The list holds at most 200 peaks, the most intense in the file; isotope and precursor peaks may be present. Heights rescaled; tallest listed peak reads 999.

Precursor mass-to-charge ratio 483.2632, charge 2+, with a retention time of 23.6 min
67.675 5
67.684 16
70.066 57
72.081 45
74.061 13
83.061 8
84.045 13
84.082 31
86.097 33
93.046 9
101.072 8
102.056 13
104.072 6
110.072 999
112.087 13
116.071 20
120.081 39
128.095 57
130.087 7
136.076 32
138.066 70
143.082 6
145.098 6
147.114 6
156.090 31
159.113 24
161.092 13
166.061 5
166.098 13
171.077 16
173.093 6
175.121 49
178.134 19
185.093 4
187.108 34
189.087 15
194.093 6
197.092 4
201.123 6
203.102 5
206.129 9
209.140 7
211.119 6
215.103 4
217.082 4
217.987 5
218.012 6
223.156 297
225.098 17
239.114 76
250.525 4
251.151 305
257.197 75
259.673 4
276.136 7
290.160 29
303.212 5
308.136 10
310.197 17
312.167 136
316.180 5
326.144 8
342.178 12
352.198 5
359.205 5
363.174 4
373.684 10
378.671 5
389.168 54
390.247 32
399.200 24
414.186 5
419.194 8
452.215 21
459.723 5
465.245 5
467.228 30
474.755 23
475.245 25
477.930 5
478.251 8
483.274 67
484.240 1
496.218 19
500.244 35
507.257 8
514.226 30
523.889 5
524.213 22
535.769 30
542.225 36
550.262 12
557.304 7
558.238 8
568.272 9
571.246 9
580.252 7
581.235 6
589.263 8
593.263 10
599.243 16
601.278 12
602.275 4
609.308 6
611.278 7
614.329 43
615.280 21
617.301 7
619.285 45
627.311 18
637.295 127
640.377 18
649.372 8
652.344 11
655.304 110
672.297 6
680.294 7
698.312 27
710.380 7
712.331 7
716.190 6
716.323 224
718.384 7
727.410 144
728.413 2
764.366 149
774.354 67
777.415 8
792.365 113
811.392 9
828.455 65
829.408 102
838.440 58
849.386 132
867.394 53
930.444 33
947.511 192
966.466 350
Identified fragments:
y1 +R: 175.121
y3 +PS: 359.205
y5 +PT: 557.304
y6 +G: 614.329
y7 +L: 727.410
y8 +T: 828.455
b2 +HT: 239.114
b3 +L: 352.198
y3-NH3: 342.178
y7-NH3: 710.380
a2: 211.119
precursor-NH3++: 474.755
imm P: 70.066
imm T: 74.061
imm L/I: 86.097
imm H: 110.072
imm R-NH3: 112.087
y7 isotope: 728.413
Sequence: HTLGPTPSR [0.95]
Mods: none
Calculated mass: 964.5090 Da
Cleavages seen: 6 of 8
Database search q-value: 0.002
Source protein: Treacle protein (TCOF1, Q13428)
Species: Homo sapiens
Measured neutral mass: 964.512 Da
Order not shown by the fragments: P5-T6, P7-S8
Looks chimeric with: HLTDTSHGV/2 at m/z 483.74, with b2 251.151, y3 312.167, y4 399.200, b4 467.228, y5 500.244, b5 568.272, b6 655.304, y7 716.323, b7 792.365, y8 829.408, b8 849.386

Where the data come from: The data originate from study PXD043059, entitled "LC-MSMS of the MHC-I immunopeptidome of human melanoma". Biological source: Homo sapiens. The sample: extract: MHC class I immunoprecipitated peptides. These peptides were analyzed without prior protease digestion. Measurements were performed with orbitrap as the instrument.